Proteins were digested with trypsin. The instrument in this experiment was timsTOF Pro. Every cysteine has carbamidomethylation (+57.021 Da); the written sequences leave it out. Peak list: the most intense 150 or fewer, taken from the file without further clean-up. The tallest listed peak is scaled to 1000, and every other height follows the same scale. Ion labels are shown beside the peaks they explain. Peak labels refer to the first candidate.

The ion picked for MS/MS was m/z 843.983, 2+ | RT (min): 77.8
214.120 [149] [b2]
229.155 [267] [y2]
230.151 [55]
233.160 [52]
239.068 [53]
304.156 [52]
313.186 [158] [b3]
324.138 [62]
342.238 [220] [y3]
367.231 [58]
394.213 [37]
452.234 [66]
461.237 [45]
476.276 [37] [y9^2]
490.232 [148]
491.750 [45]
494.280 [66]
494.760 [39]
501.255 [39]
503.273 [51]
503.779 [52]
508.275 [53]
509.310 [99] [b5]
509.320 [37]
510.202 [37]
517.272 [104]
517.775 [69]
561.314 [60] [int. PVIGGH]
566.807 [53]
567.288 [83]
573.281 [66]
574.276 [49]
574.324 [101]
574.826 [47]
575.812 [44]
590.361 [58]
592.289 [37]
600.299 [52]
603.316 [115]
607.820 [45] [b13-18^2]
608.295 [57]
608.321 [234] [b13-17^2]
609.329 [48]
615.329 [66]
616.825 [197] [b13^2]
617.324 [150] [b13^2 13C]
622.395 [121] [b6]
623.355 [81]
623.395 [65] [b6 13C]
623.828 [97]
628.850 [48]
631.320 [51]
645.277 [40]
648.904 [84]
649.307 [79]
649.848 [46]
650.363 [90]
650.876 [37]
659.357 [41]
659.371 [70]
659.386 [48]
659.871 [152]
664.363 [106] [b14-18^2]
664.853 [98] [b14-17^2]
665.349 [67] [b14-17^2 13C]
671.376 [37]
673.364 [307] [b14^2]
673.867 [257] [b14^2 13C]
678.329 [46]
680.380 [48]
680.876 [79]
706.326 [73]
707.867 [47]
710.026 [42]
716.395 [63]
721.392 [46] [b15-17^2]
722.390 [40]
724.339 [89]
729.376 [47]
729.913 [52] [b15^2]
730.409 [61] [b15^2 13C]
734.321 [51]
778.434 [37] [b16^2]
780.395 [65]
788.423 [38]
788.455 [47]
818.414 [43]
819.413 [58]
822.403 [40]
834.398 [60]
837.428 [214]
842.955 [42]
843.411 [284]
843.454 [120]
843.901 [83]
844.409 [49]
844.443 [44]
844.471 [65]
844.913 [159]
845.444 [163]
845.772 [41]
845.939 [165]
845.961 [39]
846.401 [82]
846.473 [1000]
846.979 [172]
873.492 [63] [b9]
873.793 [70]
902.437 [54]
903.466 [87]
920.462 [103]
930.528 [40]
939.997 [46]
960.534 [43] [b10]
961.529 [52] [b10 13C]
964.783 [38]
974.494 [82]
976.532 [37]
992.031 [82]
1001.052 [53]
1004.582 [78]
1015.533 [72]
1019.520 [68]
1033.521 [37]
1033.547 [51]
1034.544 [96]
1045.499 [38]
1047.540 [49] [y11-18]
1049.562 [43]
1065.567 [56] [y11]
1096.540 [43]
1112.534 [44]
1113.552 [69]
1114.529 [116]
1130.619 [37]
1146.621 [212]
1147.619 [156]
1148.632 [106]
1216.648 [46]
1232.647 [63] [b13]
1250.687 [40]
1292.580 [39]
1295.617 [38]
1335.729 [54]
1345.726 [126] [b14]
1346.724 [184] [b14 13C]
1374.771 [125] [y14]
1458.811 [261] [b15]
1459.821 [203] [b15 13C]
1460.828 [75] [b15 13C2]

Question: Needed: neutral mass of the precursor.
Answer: 1685.951 Da, the result of (m/z minus 1.00728) times 2.

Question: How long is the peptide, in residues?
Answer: Number of residues: 17.

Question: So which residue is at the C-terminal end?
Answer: Leucine or isoleucine, L/I.

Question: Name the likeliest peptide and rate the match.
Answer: VNVPVIGGHSGNTIIPL (confident, 99%)

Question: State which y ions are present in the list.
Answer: y2, y3, y9, y11 and y14.

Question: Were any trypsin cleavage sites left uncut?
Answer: None.